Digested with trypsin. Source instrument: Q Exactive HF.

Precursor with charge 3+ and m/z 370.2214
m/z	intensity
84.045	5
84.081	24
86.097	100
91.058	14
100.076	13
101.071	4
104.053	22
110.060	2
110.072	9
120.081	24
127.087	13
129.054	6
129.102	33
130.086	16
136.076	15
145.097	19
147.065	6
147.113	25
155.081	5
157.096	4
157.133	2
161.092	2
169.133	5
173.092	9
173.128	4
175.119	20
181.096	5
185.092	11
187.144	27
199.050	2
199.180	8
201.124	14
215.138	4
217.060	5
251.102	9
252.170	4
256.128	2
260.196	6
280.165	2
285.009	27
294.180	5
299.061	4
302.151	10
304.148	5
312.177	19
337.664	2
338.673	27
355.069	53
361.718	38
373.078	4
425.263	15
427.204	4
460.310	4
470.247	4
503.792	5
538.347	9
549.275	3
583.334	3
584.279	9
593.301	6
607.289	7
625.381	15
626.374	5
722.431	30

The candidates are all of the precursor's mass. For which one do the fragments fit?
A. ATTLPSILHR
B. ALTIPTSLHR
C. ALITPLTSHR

ATTLPSILHR, choice A.

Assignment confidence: secure, 99%
Explained peaks: Imm-L/I 86.097, y6++ 361.718, y6+ 722.431, y1+ 175.119, y2+ 312.177, a2+ 145.097, y5+ 625.381, y3+ 425.263, b2+ 173.092, Imm-H 110.072, y4+ 538.347, b2-H2O+ 155.081, b3-H2O+ 256.128